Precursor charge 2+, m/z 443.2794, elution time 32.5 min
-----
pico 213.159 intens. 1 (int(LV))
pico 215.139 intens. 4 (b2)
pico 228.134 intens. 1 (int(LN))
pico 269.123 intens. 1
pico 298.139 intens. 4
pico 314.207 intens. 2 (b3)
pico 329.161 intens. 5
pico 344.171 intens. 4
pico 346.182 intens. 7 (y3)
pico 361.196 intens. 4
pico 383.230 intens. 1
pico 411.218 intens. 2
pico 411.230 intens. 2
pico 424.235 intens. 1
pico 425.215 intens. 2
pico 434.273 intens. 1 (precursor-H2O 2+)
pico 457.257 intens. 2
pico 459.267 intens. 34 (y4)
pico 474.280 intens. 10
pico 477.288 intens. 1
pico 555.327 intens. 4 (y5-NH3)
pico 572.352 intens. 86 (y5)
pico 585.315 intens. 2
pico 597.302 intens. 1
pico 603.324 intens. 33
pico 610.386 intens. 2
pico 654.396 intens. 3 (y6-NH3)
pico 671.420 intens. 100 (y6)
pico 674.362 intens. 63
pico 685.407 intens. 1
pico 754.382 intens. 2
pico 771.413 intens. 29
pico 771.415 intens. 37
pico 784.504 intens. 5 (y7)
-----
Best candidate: TLVLLNGR, probable, 95%
PTMs: none
Molecular formula: C39H72N12O11
Precursor mass error: -0.1 ppm
Bond coverage: 5 of 7
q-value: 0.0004
Residues the ladder does not order: N6-R8
Looks chimeric with: IPAEIWR (2+, m/z 442.75): 361.196 y2, 474.280 y3, 603.324 y4, 674.362 y5, 771.415 y6

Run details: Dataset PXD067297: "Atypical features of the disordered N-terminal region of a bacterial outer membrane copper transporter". In terms of species, the sample is from Caulobacter vibrioides NA1000. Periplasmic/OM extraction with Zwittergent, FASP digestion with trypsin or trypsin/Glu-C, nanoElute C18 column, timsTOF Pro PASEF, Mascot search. Sample details: strain: NA1000; medium: PYE. Cleaved with trypsin. What were the spectra measured on? timsTOF Pro.